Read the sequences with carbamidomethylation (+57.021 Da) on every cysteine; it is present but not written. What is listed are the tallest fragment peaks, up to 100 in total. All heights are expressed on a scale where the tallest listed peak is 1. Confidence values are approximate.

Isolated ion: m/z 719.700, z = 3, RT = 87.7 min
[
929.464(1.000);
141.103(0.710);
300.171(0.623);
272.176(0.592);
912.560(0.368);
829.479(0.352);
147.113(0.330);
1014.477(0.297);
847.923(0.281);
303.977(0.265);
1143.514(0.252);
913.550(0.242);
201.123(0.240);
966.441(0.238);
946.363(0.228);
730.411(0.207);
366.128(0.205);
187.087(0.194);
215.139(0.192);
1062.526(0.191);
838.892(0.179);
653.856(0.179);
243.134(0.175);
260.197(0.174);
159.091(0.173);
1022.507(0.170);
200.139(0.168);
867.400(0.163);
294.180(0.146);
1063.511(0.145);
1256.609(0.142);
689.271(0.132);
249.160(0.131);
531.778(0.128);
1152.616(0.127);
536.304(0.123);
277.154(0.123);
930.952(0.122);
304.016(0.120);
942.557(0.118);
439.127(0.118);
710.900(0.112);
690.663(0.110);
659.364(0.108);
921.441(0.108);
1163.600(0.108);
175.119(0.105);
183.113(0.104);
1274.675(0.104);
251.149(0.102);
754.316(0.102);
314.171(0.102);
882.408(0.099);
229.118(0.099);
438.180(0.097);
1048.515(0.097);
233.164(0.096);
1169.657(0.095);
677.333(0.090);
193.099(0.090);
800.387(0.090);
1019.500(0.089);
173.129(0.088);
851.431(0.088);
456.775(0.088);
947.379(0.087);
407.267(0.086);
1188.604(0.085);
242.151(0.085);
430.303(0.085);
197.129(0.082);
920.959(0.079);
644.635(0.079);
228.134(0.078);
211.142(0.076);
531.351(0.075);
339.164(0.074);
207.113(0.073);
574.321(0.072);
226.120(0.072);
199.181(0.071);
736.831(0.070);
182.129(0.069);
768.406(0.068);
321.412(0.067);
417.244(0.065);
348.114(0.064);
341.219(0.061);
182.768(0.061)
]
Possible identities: {"LWYCDLHQEPNGITGILK": "99%"}
Mods: only the fixed ones
Molecular formula: C98H149N25O28S
Monoisotopic mass: 2156.0725 Da
Protein match: Prolyl endopeptidase (PREP, Q9XTA2)
Species: Bos taurus
Precursor neutral mass: 2156.078 Da
Fragment ions:
| m/z | ion |
|---|---|
| 147.113 | y1 |
| 260.197 | y2 |
| 430.303 | y4 |
| 531.351 | y5 |
| 912.560 | y9 |
| 456.775 | y9++ |
| 1169.657 | y11 |
| 653.856 | y12++ |
| 847.923 | y15++ |
| 929.464 | y16++ |
| 1022.507 | y17++ |
| 300.171 | b2 |
| 1152.616 | y11-NH3 |
| 920.959 | y16-NH3++ |
| 272.176 | a2 |
| 439.127 | internal-YCD |
| 159.091 | imm(W) |
Probably mixed in: YSDMIVAAIQAEK, charge 2, m/z 719.87; its peaks: b3 366.128, y7 730.411, y8 829.479, y9 942.557

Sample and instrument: Species: Bos taurus. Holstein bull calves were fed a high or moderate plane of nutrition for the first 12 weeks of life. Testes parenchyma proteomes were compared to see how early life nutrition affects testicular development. Sample conditions: material: testes parenchyma. Digestion was done with trypsin. MS2 spectra: HCD, acquired on Q Exactive.